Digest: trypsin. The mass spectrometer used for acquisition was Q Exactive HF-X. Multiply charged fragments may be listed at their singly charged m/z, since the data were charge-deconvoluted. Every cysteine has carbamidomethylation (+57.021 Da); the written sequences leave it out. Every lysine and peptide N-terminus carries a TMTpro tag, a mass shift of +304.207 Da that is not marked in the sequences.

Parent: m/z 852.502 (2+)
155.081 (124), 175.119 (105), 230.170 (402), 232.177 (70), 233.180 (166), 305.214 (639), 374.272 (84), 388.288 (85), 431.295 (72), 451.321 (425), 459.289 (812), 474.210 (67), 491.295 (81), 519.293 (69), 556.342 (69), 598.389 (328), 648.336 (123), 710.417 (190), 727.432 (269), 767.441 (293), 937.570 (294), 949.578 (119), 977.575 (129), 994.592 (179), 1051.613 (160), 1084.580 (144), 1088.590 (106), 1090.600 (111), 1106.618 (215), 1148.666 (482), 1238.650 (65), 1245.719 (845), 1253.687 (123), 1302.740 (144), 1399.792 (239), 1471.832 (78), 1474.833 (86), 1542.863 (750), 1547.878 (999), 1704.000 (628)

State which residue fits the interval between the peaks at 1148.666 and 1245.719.
Subtraction gives 97.053, which matches the residue mass of proline (P) (97.053).

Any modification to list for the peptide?
No, none to report.

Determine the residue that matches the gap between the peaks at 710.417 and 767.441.
Gap 57.024: glycine (G), residue mass 57.021.

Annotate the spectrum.
1245.719 [y9], 459.289 [b2], 305.214 [whole tag], 1704.000 [precursor], 1148.666 [y8], 451.321 [y1], 598.389 [y2], 937.570 [y5], 767.441 [b6], 727.432 [y3], 1106.618 [b9], 710.417 [b5], 994.592 [y6], 1051.613 [y7], 1302.740 [y10], 977.575 [b8], 155.081 [internal GP], 1253.687 [b10], 949.578 [a8], 374.272 [a1], 431.295 [a2], 519.293 [internal PPGGPI], 556.342 [b3]

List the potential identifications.
PGPPGGPIEFK
Probability: 0.99
Runners-up: none close

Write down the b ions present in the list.
b2, b3, b5, b6, b8, b9 and b10.

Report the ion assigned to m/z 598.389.
Peak m/z 598.389 -> y2: the last 2 residues (FK), charge 1+.